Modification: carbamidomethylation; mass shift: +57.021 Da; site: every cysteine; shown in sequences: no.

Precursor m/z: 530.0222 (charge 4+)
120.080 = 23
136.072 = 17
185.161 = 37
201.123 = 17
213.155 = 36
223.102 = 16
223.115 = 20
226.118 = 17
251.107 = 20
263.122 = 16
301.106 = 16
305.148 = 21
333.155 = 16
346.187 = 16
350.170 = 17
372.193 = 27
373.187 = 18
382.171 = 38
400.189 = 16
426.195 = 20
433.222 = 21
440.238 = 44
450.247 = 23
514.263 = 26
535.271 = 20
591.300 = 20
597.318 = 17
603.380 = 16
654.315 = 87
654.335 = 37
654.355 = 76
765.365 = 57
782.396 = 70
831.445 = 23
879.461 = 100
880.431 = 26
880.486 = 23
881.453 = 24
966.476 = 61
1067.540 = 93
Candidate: VISSGSVASYVTSPQGFQFR 90%
Mods: none
Molecular formula: C95H145N25O30
Theoretical neutral mass: 2116.0589 Da
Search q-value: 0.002
Source protein: Basement membrane-specific heparan sulfate proteoglycan core protein (HSPG2, P98160)
Protein positions: 168-187
Measured neutral mass: 2116.060 Da
Order not fixed by the main ion series: V1-V11, Q18-R20
Labelled peaks: 879.461 = y7+ | 1067.540 = y9+ | 782.396 = y6+ | 966.476 = y8+ | 765.365 = y6-NH3+ | 654.335 = y5+ | 120.080 = Imm-F | 450.247 = y3+ | 433.222 = y3-NH3+ | 597.318 = y4+ | 350.170 = internal SYV | 333.155 = internal QGF

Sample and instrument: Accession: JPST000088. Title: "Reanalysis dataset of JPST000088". The sample was taken from Homo sapiens. Raw data were re-searched with three search engines and a combined score under target-decoy FDR control. Runs are repeated analyses of the same fibroblast line, with no experimental groups. Peptides were generated by digestion with trypsin. Instrument | TripleTOF 5600.